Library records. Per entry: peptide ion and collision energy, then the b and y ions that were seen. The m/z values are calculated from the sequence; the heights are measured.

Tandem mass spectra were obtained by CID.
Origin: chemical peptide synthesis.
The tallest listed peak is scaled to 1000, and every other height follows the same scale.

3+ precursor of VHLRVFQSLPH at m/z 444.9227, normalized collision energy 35
548.817 1000 <y9++>
237.135 257 <b2>
484.277 143 <b8++>
492.275 143 <y8++>
540.819 143 <b9++>
617.346 143 <y10++>
156.077 129 <y1>
253.130 129 <y2>
303.198 114 <b5++>
589.346 86 <b10++>
376.732 71 <b6++>
350.219 43 <b3>
581.304 43 <y5>
253.664 29 <b4++>
414.224 29 <y7++>
453.246 29 <y4>
1080.631 14 <b9>

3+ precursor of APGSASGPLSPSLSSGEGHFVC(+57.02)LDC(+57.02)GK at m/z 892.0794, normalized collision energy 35
925.414 1000 <y17++>
1146.025 990 <y22++>
1073.998 959 <y20++>
1102.509 837 <y21++>
1156.037 531 <b24++>
752.307 286 <y6>
776.830 286 <y14++>
1181.544 286 <y23++>
851.375 275 <y7>
998.443 275 <y8>
1253.570 275 <y25++>
364.165 265 <y3>
968.930 265 <y18++>
825.410 235 <b10>
838.897 235 <b19++>
912.432 235 <b20++>
1025.472 204 <y19++>
961.966 133 <b21++>
1264.563 133 <b26++>
733.314 122 <y13++>
738.378 122 <b9>
1225.060 122 <y24++>
528.241 112 <b7>
1098.523 112 <b23++>
568.255 102 <y9++>
833.372 102 <y15++>
876.888 102 <y16++>
1135.502 102 <y9>
1192.524 102 <y10>
479.192 92 <y4>
596.766 92 <y10++>
1041.981 82 <b22++>
1539.729 82 <b18>
471.220 71 <b6>
689.798 71 <y12++>
1552.652 71 <y14>
313.151 61 <b4>
592.276 61 <y5>
661.287 61 <y11++>
1009.495 61 <b12>
1122.579 61 <b13>
1378.588 61 <y12>
1465.620 61 <y13>
384.188 51 <b5>
625.294 51 <b8>
1209.611 51 <b14>
1296.643 51 <b15>
1302.097 51 <y26++>
1849.821 51 <y17>
499.725 31 <y8++>
922.463 31 <b11>
1482.707 31 <b17>
1676.787 31 <b19>
376.657 20 <y6++>
426.191 20 <y7++>
1321.566 20 <y11>
1665.736 10 <y15>

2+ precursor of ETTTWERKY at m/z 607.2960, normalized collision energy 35
466.277 1000 <y3>
492.251 910 <y7++>
542.775 770 <y8++>
781.399 740 <y5>
516.759 600 <b8++>
882.447 400 <y6>
595.320 380 <y4>
983.495 320 <y7>
441.727 190 <y6++>
904.416 170 <b7>
310.176 100 <y2>
391.203 100 <y5++>
1032.511 100 <b8>
748.315 80 <b6>
231.098 60 <b2>
182.081 50 <y1>
433.193 50 <b4>
452.712 20 <b7++>
619.272 20 <b5>
1084.542 20 <y8>
332.145 10 <b3>

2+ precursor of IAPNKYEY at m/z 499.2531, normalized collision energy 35
407.193 1000 <y6++>
813.378 310 <y6>
816.425 70 <b7>
185.128 60 <b2>
182.081 40 <y1>
442.711 30 <y7++>

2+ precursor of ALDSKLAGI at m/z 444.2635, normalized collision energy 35
703.398 1000 <y7>
185.128 260 <b2>
588.372 140 <y6>
699.404 140 <b7>
300.155 80 <b3>
189.123 70 <y2>
408.745 50 <y8++>
756.425 50 <b8>
501.340 40 <y5>
260.160 30 <y3>
373.245 30 <y4>
628.366 30 <b6>
378.716 20 <b8++>
387.187 20 <b4>
515.282 20 <b5>